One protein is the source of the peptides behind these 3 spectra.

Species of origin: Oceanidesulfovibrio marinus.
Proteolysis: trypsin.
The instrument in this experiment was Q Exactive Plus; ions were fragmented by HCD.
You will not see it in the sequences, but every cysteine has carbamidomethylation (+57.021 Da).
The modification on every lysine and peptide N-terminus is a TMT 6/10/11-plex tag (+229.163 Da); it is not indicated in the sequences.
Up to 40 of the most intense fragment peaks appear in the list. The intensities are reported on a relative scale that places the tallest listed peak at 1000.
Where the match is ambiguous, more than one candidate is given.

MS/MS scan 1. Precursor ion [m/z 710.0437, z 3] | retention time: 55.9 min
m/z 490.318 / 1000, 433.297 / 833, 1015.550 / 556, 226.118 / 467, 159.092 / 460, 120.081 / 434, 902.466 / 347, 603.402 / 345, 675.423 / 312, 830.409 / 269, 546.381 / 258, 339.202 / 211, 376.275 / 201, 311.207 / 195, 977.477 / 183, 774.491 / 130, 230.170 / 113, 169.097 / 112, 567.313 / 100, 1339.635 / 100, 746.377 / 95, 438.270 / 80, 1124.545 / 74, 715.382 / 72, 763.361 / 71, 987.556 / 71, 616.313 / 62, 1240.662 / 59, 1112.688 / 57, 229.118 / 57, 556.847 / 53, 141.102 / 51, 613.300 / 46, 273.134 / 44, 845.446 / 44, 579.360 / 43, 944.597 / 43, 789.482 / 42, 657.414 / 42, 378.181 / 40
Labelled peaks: 376.275 -> y1, 433.297 -> y2, 490.318 -> y3, 603.402 -> y4, 789.482 -> y5, 616.313 -> b3, 715.382 -> b4, 830.409 -> b5, 977.477 -> b6, 1124.545 -> b7, 1339.635 -> b9, 567.313 -> y8-18(2+), 229.118 -> internal EV, 120.081 -> imm. F, 159.092 -> imm. W, 230.170 -> tag ion
Peptide: EQEVDFFTNWIGGK (0.99)

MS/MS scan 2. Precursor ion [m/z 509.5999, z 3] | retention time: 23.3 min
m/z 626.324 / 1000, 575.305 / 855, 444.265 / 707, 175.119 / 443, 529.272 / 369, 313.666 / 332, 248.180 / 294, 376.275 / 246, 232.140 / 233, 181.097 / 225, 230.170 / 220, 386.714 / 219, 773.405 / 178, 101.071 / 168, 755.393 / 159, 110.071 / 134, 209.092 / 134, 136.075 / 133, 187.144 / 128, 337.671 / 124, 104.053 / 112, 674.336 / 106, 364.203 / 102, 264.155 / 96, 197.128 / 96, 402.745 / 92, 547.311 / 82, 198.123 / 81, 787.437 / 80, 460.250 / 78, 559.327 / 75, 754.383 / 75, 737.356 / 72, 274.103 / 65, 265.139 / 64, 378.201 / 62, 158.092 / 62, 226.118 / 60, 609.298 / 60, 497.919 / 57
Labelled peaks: 175.119 -> y1, 529.272 -> y4, 265.139 -> y4(2+), 626.324 -> y5, 313.666 -> y5(2+), 754.383 -> y6, 444.265 -> b2, 575.305 -> b3, 773.405 -> b5, 158.092 -> y1-17, 609.298 -> y5-17, 737.356 -> y6-17, 755.393 -> b5-18, 547.311 -> a3, 198.123 -> internal QP-28, 226.118 -> internal QP, 101.071 -> imm. Q, 104.053 -> imm. M, 230.170 -> tag ion
Peptide: VDMPTQPPQER (0.99)

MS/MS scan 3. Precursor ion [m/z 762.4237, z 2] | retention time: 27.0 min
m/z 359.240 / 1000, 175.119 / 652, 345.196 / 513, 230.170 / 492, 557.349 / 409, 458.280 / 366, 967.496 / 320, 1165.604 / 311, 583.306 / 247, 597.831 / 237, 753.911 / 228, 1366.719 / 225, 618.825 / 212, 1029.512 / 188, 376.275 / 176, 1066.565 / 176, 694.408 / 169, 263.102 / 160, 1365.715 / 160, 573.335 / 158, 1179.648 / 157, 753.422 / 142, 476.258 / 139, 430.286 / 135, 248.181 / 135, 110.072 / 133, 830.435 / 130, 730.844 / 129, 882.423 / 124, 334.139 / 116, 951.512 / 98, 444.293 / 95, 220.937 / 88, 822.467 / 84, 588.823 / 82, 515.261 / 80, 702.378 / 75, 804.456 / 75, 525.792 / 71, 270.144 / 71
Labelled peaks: 175.119 -> y1, 359.240 -> y3, 573.335 -> y5, 702.378 -> y6, 830.435 -> y7, 967.496 -> y8, 1066.565 -> y9, 1179.648 -> y10, 345.196 -> b1, 458.280 -> b2, 557.349 -> b3, 694.408 -> b4, 822.467 -> b5, 951.512 -> b6, 476.258 -> b6(2+), 525.792 -> b7(2+), 1165.604 -> b8, 583.306 -> b8(2+), 618.825 -> b9(2+), 804.456 -> b5-18, 430.286 -> a2, 753.422 -> parent-18(2+), 753.911 -> parent-17(2+), 110.072 -> imm. H, 230.170 -> tag ion
Peptide: DIVHQEVDALR (0.99)

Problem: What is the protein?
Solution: Glutamate synthase (NADPH), homotetrameric (gltA, A0A6P1ZBI1).

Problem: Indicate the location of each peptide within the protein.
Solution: VDMPTQPPQER (19-29), DIVHQEVDALR (208-218), EQEVDFFTNWIGGK (219-232).

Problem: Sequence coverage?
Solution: That is 36 of 483 residues, so 7%.